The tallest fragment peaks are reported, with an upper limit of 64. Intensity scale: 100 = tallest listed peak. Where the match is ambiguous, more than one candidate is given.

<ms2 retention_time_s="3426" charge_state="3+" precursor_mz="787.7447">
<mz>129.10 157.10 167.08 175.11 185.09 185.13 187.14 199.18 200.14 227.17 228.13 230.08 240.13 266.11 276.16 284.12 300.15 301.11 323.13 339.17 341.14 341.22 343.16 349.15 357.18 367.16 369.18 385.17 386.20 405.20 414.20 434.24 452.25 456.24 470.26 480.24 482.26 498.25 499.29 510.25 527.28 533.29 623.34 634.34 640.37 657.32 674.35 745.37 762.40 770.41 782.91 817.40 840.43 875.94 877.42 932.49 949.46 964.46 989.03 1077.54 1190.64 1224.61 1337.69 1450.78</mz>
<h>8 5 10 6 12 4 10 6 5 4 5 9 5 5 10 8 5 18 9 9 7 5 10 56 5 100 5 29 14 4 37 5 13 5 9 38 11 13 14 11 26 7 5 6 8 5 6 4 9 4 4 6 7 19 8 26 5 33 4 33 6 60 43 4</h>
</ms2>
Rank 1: [-17.0265]-QATTIIADNIIFLSDQTKEKE
Estimated confidence: 99%
Modifications: cyclisation to pyroglutamate on the N-terminus
Theoretical neutral mass: 2360.2111 Da
Mass error: +0.5 ppm
Explained intensity: 68%
Source protein: Single-stranded DNA-binding protein, mitochondrial (SSBP1, Q04837)
Location: 128-148
Organism: Homo sapiens
Ion assignments:
185.13  int. IA
199.18  int. II-CO
200.14  int. NI-CO
227.17  int. II
228.13  int. NI
230.08  int. DN
266.11  b3-H2O
276.16  y2
284.12  b3
300.15  int. IAD
301.11  int. ADN
341.22  int. NII
343.16  int. DNI
357.18  a4
367.16  b4-H2O
385.17  b4
405.20  y3
414.20  int. IADN
456.24  int. DNII
470.26  a5
480.24  b5-H2O
498.25  b5
533.29  y4
634.34  y5
745.37  y6-NH3
762.40  y6
782.91  y13++
840.43  y14++
875.94  y15++
877.42  y7
932.49  y16++
964.46  y8
989.03  y17++
1077.54  y9
1224.61  y10
1337.69  y11
1450.78  y12

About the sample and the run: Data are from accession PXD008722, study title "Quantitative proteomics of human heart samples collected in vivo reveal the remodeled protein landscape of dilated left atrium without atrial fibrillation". Derived from Homo sapiens. Experimental condition: material: right atrium biopsy; clinical group: mitral valve regurgitation; fraction: 11. For digestion, trypsin was used. Acquisition details: instrument Q Exactive, fragmentation HCD.